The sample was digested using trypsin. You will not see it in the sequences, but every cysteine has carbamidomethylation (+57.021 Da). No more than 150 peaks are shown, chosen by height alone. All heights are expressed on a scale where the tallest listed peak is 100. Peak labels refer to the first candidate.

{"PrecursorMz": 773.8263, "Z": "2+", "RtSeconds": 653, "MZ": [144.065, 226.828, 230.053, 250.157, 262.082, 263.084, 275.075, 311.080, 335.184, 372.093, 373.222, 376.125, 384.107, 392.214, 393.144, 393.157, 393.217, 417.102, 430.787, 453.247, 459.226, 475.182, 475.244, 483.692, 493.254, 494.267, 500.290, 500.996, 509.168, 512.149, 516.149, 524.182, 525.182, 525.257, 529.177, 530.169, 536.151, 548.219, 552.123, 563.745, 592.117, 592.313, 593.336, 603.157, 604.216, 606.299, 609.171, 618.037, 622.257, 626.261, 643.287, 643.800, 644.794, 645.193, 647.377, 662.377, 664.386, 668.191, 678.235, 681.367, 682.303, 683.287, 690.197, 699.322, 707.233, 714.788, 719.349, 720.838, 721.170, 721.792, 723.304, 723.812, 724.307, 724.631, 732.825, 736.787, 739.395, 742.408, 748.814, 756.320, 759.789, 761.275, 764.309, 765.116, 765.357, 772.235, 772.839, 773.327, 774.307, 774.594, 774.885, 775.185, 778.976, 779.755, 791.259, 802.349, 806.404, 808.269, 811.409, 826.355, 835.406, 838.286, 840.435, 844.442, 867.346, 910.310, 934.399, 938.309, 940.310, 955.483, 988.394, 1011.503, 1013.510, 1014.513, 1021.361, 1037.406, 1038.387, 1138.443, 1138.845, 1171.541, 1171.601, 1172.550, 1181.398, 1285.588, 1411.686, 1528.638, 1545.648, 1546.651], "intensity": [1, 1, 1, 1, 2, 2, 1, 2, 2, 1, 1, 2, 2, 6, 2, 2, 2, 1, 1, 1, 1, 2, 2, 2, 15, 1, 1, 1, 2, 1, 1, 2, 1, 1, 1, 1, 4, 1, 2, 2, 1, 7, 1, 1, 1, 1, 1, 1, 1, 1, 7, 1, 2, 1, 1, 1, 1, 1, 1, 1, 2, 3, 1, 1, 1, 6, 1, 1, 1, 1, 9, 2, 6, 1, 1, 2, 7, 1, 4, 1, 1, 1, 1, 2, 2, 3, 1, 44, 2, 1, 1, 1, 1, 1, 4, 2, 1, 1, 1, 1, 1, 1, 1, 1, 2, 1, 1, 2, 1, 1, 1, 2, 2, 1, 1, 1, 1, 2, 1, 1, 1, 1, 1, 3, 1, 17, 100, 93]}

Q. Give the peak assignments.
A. y3 335.184, y4 392.214, y5 493.254, y7 739.395, y8 840.435, y10 1011.503, y11 1171.541, y12 1285.588, y12^2+ 643.287, y13^2+ 723.304, b2 262.082, b3 376.125, b4 536.151, b6 707.233, b7 808.269, y5-18 475.244, y13-17^2+ 714.788, b6-17 690.197, b7-17 791.259, b8-17 938.309, b10-17 1138.443, p 1546.651, y4 13C 393.217, y13^2+ 13C 723.812, y11 13C 1172.550

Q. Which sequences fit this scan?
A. {"TCNCGNTFVTGSTK": "99%"}

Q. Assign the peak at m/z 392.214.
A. The ion observed at m/z 392.214 is y4. It represents the last 4 residues (GSTK), charge 1+.

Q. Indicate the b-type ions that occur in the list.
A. b2, b3, b4, b6 and b7.

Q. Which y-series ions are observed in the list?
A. y3, y4, y5, y7, y8, y10, y11, y12 and y13.

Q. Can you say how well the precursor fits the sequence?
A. Referenced to the computed m/z of 773.8349, the error is -11.1 ppm.